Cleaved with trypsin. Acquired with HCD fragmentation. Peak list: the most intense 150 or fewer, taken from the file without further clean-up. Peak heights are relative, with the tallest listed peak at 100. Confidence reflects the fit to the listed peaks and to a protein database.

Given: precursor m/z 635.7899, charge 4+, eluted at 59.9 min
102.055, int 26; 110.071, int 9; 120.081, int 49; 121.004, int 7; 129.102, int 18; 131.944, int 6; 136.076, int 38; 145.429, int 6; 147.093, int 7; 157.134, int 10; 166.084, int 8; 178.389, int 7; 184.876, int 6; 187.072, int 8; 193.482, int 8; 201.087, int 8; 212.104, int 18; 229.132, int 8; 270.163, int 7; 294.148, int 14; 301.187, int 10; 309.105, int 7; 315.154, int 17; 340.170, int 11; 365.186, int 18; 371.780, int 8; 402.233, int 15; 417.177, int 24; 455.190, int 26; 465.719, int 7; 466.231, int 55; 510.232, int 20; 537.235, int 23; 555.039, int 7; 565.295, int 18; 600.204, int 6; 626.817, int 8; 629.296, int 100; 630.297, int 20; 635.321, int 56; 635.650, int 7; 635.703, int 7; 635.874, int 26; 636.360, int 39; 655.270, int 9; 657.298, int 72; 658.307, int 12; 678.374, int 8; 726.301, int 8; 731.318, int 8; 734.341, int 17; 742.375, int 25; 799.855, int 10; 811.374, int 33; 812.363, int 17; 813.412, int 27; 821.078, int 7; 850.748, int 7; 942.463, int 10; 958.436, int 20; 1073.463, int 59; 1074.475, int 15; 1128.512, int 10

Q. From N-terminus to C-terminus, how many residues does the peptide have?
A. A total of 23 residues.

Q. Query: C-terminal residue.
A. That is lysine (K).

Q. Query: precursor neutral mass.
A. 2539.130 Da, i.e. (m/z − 1.00728) × 4.

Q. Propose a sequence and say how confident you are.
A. GSIHDFPGFDPNQDAEALYTAM(+15.99)K
Conf.: 0.99

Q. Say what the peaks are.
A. y5 629.296, b6 657.298, b10 1073.463, y4 466.231, imm F 120.081, imm Y 136.076, b8 811.374, y7 813.412, int(DPNQ) 455.190, imm E 102.055, y6 742.375, int(DFPG) 417.177, b10++ 537.235, b5 510.232, b9 958.436, y5 13C 630.297, y5-CH4SO 565.295, int(PN) 212.104, y1-H2O 129.102, y3 365.186, y5++ 315.154, y13++ 734.341, y4-CH4SO 402.233, b10 13C 1074.475, y2 294.148, b6 13C 658.307, b15++ 799.855, y8 942.463, y3-CH4SO 301.187, y10 1128.512, int(PNQDAE) 655.270, imm H 110.071, int(DA) 187.072, int(AE) 201.087

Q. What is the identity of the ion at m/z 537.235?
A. Peak m/z 537.235 -> b10++: the first 10 residues (GSIHDFPGFD), charge 2+.

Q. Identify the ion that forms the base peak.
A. The ion at m/z 629.296 is y5, corresponding to the last 5 residues (YTAMK), charge 1+.